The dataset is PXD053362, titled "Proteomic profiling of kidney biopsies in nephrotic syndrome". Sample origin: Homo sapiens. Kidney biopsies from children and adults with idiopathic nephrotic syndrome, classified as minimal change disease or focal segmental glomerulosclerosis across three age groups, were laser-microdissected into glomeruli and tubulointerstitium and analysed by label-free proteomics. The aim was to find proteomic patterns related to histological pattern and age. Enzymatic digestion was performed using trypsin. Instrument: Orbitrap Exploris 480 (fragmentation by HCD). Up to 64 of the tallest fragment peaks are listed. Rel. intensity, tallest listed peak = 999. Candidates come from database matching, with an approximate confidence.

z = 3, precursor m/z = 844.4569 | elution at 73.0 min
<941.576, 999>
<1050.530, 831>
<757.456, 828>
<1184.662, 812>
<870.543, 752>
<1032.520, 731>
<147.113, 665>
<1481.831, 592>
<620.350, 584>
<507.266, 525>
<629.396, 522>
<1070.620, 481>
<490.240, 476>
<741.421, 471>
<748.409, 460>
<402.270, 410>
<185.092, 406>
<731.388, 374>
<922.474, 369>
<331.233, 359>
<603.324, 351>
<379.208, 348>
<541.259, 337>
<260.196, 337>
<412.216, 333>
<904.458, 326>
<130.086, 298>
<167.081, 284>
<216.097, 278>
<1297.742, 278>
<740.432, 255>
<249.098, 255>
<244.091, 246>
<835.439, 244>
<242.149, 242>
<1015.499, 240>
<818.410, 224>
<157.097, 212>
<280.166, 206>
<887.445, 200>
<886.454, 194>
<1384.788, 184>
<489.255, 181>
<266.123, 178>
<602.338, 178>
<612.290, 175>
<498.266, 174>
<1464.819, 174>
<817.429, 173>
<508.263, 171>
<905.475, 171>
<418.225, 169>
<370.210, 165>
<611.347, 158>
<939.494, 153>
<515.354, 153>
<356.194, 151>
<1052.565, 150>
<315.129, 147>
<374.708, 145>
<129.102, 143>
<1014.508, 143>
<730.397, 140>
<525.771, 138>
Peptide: QHLQIQSSQPSLNEAIQNLAAIK
Estimated probability: 0.98
Modifications: none
Calculated mass: 2530.3503 Da
Matched intensity: 87%
Bonds covered: 21 of 22
Protein: Glycine N-acyltransferase (GLYAT, Q6IB77)
Residues: 100-122
Neutral mass: 2530.349 Da
Order taken from the database: Q1-H2
Peak identities:
129.10 → y1-H2O
130.09 → y1-NH3
147.11 → y1
157.10 → int. PS-CO
167.08 → int. PS-H2O
185.09 → int. PS
216.10 → int. QS
242.15 → int. LQ
244.09 → int. NE
249.10 → b2-NH3
260.20 → y2
266.12 → b2
315.13 → int. NEA
331.23 → y3
356.19 → int. IQN
370.21 → int. QIQ
374.71 → b6++
379.21 → b3
402.27 → y4
412.22 → int. PSLN
418.23 → b7++
489.26 → b4-H2O
490.24 → b4-NH3
507.27 → b4
515.35 → y5
525.77 → b9++
541.26 → int. PSLNE
602.34 → b5-H2O
603.32 → b5-NH3
620.35 → b5
629.40 → y6
730.40 → b6-H2O
740.43 → y7-NH3
741.42 → y14++
748.41 → b6
757.46 → y7
817.43 → b7-H2O
818.41 → b7-NH3
835.44 → b7
870.54 → y8
904.46 → b8-H2O
922.47 → b8
941.58 → y9
1032.52 → b9-H2O
1050.53 → b9
1070.62 → y10
1184.66 → y11
1297.74 → y12
1384.79 → y13
1481.83 → y14